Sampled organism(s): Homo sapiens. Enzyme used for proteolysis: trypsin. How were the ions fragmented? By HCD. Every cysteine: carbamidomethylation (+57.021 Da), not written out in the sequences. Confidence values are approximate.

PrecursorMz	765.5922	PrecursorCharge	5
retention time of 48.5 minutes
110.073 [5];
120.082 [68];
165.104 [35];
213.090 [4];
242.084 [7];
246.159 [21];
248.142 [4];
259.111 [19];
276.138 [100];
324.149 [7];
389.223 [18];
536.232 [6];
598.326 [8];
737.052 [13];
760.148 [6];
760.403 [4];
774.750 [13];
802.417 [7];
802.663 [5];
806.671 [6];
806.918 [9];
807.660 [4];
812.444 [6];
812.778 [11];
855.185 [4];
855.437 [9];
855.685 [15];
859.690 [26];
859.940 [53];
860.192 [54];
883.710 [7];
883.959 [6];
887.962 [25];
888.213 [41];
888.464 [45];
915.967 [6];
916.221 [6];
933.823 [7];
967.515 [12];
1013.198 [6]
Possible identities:
1. FQLPDWHTNSYLLSTNAQLQRDASHQIRQEAR (prob. 90%)
Modified residues: none; Chemical formula: C166H255N53O52; Mass error: +8.0 ppm; Intensity explained: 46%; Taxon: Homo sapiens; Neutral mass: 3822.925 Da
Peak labels: 246.159 (y2), 598.326 (y10^2), 737.052 (y19^3), 774.750 (y20^3), 812.444 (y21^3), 933.823 (y24^3), 967.515 (y25^3), 1013.198 (y26^3), 276.138 (b2), 389.223 (b3), 259.111 (b2-17), 248.142 (a2), 213.090 (int(PD)), 324.149 (int(WH)), 536.232 (int(PDWH)), 110.073 (imm H), 120.082 (imm F), 812.778 (y21^3 isotope)